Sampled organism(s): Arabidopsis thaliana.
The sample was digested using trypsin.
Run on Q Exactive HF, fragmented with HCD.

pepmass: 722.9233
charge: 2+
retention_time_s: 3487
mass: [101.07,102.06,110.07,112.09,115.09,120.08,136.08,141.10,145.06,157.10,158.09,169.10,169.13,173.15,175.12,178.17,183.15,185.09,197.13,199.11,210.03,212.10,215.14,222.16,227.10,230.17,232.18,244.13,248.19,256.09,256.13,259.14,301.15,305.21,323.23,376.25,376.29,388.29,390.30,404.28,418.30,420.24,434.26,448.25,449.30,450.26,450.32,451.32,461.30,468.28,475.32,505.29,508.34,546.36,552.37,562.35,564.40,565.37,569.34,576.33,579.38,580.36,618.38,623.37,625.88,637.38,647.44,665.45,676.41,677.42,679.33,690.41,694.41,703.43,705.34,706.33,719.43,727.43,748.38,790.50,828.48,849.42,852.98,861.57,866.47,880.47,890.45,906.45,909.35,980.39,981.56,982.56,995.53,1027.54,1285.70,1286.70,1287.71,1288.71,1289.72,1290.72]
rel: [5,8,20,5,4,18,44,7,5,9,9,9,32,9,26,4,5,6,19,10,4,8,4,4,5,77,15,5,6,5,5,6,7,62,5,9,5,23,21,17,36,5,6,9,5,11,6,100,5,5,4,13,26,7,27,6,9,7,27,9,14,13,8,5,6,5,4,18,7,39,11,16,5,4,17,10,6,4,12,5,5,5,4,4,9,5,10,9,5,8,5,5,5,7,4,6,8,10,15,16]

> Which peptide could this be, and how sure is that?
(+304.21)-IFGEDAGK(+304.21)
Confidence in the match: probable, 90%

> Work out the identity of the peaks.
451.32	y_1
305.21	whole tag
418.30	b_1
508.34	y_2
390.30	a_1
120.08	immonium F
579.38	y_3
866.47	b_5
102.06	immonium E
676.41	y_4-H2O
565.37	b_2
1027.54	y_7
562.35	y_3-NH3
694.41	y_4
880.47	y_6